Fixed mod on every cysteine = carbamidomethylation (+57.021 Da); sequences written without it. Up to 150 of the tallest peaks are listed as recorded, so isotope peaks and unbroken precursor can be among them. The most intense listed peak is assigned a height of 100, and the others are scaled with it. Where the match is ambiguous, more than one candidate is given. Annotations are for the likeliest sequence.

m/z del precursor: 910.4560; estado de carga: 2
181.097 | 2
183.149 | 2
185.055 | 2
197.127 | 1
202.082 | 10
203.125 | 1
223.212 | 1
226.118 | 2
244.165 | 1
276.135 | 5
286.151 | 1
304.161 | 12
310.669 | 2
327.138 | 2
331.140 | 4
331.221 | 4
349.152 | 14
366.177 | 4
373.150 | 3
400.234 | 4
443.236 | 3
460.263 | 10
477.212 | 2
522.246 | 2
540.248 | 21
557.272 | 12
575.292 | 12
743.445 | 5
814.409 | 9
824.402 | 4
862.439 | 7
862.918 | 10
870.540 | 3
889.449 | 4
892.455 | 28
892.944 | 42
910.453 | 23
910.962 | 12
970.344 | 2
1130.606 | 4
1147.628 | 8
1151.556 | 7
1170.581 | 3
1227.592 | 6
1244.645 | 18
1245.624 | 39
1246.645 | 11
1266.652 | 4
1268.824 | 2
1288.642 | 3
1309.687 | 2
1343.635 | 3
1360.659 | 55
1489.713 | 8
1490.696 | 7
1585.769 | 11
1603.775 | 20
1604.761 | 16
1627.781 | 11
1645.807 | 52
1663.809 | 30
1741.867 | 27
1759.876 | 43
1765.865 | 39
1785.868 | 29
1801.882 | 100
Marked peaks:
331.221	y2
460.263	y3
575.292	y4
1246.645	y10
202.082	b2
349.152	b3
477.212	b4
1130.606	b10
1245.624	b11
1360.659	b12
1489.713	b13
1645.807	b14
443.236	y3-17
557.272	y4-18
185.055	b2-17
331.140	b3-18
1227.592	b11-18
1343.635	b12-17
1627.781	b14-18
814.409	b14-18(2+)
910.453	parent(2+)
910.962	parent(2+) M+1
What it could be:
1. NSFQPISSLRDDERR: 99%
Molecular formula: C75H122N26O27
Calculated monoisotopic mass: 1818.8973 Da
Precursor error: +0.1 ppm
Cleavages seen: 9 of 14
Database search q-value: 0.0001
Protein's organism: Homo sapiens
Neutral mass: 1818.897 Da

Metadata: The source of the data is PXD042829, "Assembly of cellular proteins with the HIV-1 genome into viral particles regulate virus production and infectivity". Biological source: Homo sapiens. Conditions of this sample: strain: SupT1; material: Flag immunoprecipitate from cell lysate. Enzyme: trypsin. What were the spectra measured on? Q Exactive. Fragment peaks have been charge-reduced to 1+ wherever their charge could be determined.